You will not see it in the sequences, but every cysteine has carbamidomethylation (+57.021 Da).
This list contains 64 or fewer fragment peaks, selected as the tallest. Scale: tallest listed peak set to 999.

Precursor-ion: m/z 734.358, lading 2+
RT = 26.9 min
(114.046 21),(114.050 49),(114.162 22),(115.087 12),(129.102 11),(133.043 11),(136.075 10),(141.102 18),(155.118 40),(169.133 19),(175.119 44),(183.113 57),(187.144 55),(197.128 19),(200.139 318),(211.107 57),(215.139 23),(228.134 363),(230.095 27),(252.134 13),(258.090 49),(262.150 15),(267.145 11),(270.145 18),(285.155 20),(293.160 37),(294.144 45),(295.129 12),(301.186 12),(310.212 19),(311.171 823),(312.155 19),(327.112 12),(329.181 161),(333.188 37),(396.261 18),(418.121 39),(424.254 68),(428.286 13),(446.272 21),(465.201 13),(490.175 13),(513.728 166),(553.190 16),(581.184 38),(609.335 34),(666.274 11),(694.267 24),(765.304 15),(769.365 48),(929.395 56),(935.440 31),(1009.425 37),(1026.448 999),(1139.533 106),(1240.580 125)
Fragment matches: 1026.448 y(8); 311.171 b(3)-18; 228.134 b(2); 200.139 a(2); 513.728 y(8)^2; 329.181 b(3); 1240.580 y(10); 1139.533 y(9); 424.254 b(4)-18; 211.107 b(2)-17; 929.395 y(7); 187.144 int. LT-28; 258.090 int. PC; 769.365 y(6); 175.119 y(1); 418.121 int. PCC; 581.184 int. PCCY; 333.188 y(3); 1009.425 y(8)-17; 609.335 y(5); 230.095 int. PC-28; 694.267 int. PCCYI; 215.139 int. LT; 446.272 y(4); 312.155 b(3)-17; 197.128 int. LT-18; 765.304 int. PCCYIA; 262.150 y(2); 465.201 y(7)^2; 301.186 a(3); 133.043 Imm-C(cam); 136.075 Imm-Y
Proposed sequence: NLTIPCCYIASR (confidence 0.99)
Chemical formula: C62H102N18O19S2 | Calculated mass: 1466.7010 Da | Intensity explained: 88% | Protein's organism: Acetivibrio thermocellus | Order not fixed by the main ion series: N1-L2

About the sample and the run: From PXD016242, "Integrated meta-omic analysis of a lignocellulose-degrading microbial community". Digest: trypsin. The instrument was Q Exactive, and the fragmentation method was HCD.